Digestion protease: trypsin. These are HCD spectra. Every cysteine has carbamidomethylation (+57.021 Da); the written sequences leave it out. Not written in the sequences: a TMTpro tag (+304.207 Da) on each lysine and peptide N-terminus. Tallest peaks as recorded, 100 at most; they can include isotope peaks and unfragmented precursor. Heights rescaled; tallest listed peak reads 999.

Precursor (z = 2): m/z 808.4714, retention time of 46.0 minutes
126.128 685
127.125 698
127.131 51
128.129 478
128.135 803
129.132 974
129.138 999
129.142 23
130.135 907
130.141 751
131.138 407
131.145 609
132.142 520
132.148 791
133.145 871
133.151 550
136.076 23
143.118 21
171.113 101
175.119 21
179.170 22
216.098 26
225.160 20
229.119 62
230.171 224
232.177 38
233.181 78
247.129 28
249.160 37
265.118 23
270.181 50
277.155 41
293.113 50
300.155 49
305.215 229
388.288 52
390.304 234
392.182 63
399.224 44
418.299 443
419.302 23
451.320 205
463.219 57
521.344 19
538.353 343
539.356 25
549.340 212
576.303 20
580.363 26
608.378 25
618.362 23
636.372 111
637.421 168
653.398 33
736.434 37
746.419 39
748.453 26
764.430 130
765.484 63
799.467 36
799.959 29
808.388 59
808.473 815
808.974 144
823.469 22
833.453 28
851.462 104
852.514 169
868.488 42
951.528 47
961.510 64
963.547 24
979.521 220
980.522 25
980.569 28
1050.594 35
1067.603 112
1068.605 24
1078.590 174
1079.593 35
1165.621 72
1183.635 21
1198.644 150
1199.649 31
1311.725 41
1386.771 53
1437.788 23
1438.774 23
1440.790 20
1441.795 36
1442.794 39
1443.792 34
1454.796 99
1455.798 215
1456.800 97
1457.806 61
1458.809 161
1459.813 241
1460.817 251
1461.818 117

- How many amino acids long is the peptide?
  Residues: 9.

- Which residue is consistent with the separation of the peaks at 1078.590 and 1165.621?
  Gap of 87.031 observed, consistent with residue mass 87.032 for serine (S).

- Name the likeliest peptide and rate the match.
  IMSQSQVSK (99%)

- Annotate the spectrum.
  129.14 reporter ion, 129.13 reporter ion, 130.14 reporter ion, 133.15 reporter ion, 808.47 parent²⁺, 128.14 reporter ion, 132.15 reporter ion, 130.14 reporter ion, 127.13 reporter ion, 126.13 reporter ion, 131.15 reporter ion, 133.15 reporter ion, 132.14 reporter ion, 128.13 reporter ion, 418.30 b1, 131.14 reporter ion, 538.35 y2, 390.30 a1, 305.22 cleaved tag, 979.52 b6, 549.34 b2, 451.32 y1, 1078.59 b7, 852.51 y5, 637.42 y3, 1198.64 y8, 808.97 parent²⁺ 13C, 764.43 b4, 1067.60 y7, 636.37 b3, 851.46 b5, 1165.62 b8, 961.51 b6-H2O, 765.48 y4, 127.13 reporter ion, 951.53 a6, 746.42 b4-H2O, 736.43 a4, 799.47 parent-H2O²⁺, 1079.59 b7 13C, 1050.59 a7, 1199.65 y8 13C, 799.96 parent-NH3²⁺, 833.45 b5-H2O, 980.57 y6, 748.45 y4-NH3, 216.10 SQ internal, 608.38 a3, 980.52 b6 13C, 539.36 y2 13C, 1068.61 y7 13C, 963.55 y6-NH3, 618.36 b3-H2O, 129.14 reporter ion, 419.30 b1 13C, 823.47 a5, 521.34 a2

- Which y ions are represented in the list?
  y1, y2, y3, y4, y5, y6, y7 and y8.

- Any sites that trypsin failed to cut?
  No missed cleavages.

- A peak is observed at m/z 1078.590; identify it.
  Ion: b7. m/z: 1078.590. Corresponds to the first 7 residues (IMSQSQV), charge 1+.

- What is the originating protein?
  Double-strand break repair protein MRE11 (MRE11, P49959, Homo sapiens), residues 674 to 682.